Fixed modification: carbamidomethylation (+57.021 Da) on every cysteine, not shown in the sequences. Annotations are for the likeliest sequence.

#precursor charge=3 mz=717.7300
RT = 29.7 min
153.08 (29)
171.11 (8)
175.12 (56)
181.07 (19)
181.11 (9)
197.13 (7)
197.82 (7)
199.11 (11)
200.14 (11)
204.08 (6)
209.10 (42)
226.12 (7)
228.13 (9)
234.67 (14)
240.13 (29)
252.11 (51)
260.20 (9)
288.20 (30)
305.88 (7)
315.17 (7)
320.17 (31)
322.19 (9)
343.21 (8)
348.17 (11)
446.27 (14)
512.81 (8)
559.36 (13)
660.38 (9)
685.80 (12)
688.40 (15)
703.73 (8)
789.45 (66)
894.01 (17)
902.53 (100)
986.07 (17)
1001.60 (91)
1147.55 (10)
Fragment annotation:
a1 153.08
y1 175.12
b1 181.07
b2 252.11
y4 446.27
y5 559.36
y6 688.40
y7 789.45
y17 2+ 894.01
y8 902.53
y19 2+ 986.07
y9 1001.60
Putative peptide: (carb)-HALKGAGTNEKVLTEIIASR (confidence 90%)
PTMs: carbamylation on the N-terminus; Formula: C92H159N29O30; Error: -5.8 ppm; Intensity explained: 60%; Protein match: Annexin A5 (ANXA5, P08758); Species: Homo sapiens; Precursor neutral mass: 2150.168 Da; Order not shown by the fragments: K4-K11, I17-S19

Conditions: Taxon: Homo sapiens. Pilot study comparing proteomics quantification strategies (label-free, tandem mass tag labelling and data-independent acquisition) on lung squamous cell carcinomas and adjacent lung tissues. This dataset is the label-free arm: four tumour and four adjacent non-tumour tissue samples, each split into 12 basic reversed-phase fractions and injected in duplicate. Sample details: material: lung tissue; clinical group: lung squamous cell carcinoma tumor; method: label-free LC-MS/MS, Q Exactive, basic reversed-phase fractionation; fraction: bRPLC fraction 03. Proteins were digested with trypsin. Ions fragmented via HCD.